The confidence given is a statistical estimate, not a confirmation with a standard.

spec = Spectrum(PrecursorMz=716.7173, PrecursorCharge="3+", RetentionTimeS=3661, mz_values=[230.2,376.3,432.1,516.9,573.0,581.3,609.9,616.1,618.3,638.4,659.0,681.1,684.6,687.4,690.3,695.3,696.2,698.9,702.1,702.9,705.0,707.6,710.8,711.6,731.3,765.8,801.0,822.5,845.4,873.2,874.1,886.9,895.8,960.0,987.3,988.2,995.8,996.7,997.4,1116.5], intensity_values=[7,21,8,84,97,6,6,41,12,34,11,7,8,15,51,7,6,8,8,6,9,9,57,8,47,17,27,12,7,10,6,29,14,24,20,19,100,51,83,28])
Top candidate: [+42.0106]-MEEVRGENEGK[+229.1629]LEK[+229.1629] - 0.99
Chemical formula: C85[13C]8H156N22[15N]2O31S
Mass error: +0.1 ppm
Intensity explained: 55%
Cleavages seen: 10 of 13
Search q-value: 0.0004
Observed mass: 2147.130 Da
Marked peaks: y(1) 376.3, b(3) 432.1, y(5) 2+ 516.9, y(11) 3+ 573.0, y(6) 2+ 581.3, y(12) 3+ 616.1, y(3) 618.3, y(7) 2+ 638.4, y(13) 3+ 659.0, b(5) 687.4, p-H2O 3+ 710.8, y(9) 2+ 731.3, b(11) 2+ 765.8, b(12) 2+ 822.5, a(7) 845.4, b(7) 873.2, b(7) isotope 874.1, b(13) 2+ 886.9, b(8) 987.3, b(9) 1116.5

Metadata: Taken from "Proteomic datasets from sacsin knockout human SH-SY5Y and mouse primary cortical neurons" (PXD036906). Sample species: Mus musculus. Proteins were cut into peptides with trypsin. Fragmentation type: CID. Fragments were measured at unit resolution, so match them within 0.5 m/z.